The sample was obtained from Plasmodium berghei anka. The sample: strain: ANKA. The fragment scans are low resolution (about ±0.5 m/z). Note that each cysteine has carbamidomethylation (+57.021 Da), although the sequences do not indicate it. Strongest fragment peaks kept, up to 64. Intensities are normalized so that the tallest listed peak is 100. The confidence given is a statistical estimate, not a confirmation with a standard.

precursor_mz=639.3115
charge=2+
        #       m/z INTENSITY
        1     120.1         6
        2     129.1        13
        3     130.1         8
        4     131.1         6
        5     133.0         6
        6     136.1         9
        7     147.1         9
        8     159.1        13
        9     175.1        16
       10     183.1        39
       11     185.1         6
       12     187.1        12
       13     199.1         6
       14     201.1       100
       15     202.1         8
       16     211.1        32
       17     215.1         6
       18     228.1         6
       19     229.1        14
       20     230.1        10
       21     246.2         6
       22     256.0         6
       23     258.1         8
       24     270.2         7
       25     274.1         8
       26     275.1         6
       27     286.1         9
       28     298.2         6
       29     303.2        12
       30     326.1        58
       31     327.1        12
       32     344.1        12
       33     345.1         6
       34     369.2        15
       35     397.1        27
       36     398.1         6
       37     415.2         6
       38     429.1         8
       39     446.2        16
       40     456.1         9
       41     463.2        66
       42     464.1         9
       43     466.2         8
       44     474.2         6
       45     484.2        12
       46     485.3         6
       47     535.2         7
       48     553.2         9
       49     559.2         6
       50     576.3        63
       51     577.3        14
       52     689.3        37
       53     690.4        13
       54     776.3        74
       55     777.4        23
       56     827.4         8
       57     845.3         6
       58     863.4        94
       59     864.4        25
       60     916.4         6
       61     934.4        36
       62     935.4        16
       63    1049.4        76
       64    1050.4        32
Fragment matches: y1 at 175.1; y2 at 303.2; y3 at 463.2; y4 at 576.3; y5 at 689.3; y6 at 776.3; y7 at 863.4; y8 at 934.4; y9 at 1049.4; b2 at 229.1; b3 at 344.1; b4 at 415.2; y2-NH3 at 286.1; y3-NH3 at 446.2; y4-NH3 at 559.2; y7-H2O at 845.3; y8-H2O at 916.4; b2-H2O at 211.1; b3-H2O at 326.1; b4-H2O at 397.1; b5-H2O at 484.2; a2 at 201.1; a5 at 474.2; y3 isotope at 464.1; y4 isotope at 577.3; y5 isotope at 690.4; y6 isotope at 777.4; y7 isotope at 864.4; y8 isotope at 935.4; y9 isotope at 1050.4
What it could be: {"EVDASSLICQR": "99%"}
Modifications: only the fixed ones; Elemental formula: C51H88N16O20S; Calculated monoisotopic mass: 1276.6082 Da; Intensity explained: 75%; Bonds covered: 9 of 10; Order taken from the database: E1-V2